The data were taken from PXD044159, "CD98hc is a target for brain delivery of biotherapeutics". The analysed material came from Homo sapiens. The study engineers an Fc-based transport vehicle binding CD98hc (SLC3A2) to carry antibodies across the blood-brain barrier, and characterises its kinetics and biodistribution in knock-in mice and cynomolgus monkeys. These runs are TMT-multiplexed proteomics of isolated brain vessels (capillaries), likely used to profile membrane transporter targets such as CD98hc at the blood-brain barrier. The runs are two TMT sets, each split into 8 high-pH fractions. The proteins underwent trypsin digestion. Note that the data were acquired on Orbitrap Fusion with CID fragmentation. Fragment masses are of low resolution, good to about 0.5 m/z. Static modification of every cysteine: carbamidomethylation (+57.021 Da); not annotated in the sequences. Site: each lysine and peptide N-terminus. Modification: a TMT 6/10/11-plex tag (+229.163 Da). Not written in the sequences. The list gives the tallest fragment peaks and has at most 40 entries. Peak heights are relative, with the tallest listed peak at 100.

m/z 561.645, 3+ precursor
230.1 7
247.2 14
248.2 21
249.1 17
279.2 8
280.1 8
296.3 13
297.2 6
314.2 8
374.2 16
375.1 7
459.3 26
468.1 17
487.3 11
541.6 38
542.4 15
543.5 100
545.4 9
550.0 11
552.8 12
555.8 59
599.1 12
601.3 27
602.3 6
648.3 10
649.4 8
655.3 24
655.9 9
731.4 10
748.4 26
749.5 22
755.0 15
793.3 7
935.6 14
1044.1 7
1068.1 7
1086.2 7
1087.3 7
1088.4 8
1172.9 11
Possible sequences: {"AIAYTWFNLQAR": "99%"}
Modified residues: only the fixed ones; Elemental formula: C77[13C]4H120N19[15N]O19; Matched intensity: 47%; Backbone bonds with an ion: 6 of 11; Measured neutral mass: 1681.913 Da; Order not shown by the fragments: A1-Y4, T5-W6, Q10-A11
Interpreted peaks: y3 374.2, b6-H2O++ or y7-NH3++ 459.3, y7++ or b6++ 468.1, y4 487.3, b7++ 541.6, parent-H2O+++ 555.8, b8++ 599.1, y5 601.3, y5 isotope 602.3, b4 648.3, b9++ 655.3, b5-H2O or y6-NH3 731.4, y6 748.4, b11++ 755.0, b6 935.6